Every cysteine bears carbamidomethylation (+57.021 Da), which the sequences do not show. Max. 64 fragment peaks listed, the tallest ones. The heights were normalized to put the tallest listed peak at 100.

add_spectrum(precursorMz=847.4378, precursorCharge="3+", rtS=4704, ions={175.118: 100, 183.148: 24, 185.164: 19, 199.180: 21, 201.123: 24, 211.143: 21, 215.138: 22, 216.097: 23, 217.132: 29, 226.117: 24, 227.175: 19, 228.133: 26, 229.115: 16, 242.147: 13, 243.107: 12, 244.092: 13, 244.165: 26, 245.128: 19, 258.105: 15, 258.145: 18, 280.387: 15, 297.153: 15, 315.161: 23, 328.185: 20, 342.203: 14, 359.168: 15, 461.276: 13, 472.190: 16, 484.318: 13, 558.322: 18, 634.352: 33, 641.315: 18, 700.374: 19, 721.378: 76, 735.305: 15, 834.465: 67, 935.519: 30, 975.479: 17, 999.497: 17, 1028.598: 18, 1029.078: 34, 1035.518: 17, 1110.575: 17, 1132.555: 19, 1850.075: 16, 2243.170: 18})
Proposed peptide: INSIANSPIFADFSQTLSGTSTIR
Assignment confidence: 90%
Modified residues: none
Calculated mass: 2539.2918 Da
Share of listed intensity explained: 39%
Bond coverage: 8 of 23
Taxon: Phaeodactylum tricornutum
Order not fixed by the main ion series: I1-N2, I4-S7, P8-Q15, G19-I23
Assignments: 175.12 is y1, 634.35 is y6, 721.38 is y7, 834.47 is y8, 935.52 is y9, 228.13 is b2, 315.16 is b3, 700.37 is b7, 297.15 is b3-H2O, 1110.58 is b11-H2O, 258.15 is LSG internal

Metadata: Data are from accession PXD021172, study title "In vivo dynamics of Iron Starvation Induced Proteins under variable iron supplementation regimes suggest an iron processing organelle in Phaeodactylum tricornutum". Species sampled: Phaeodactylum tricornutum. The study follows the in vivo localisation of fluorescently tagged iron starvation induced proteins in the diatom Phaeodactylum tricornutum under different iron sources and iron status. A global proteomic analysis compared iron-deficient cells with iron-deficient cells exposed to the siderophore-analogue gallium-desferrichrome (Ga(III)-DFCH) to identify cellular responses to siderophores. Experimental condition: material: cells. The proteins underwent trypsin digestion. Measured on Q Exactive Plus.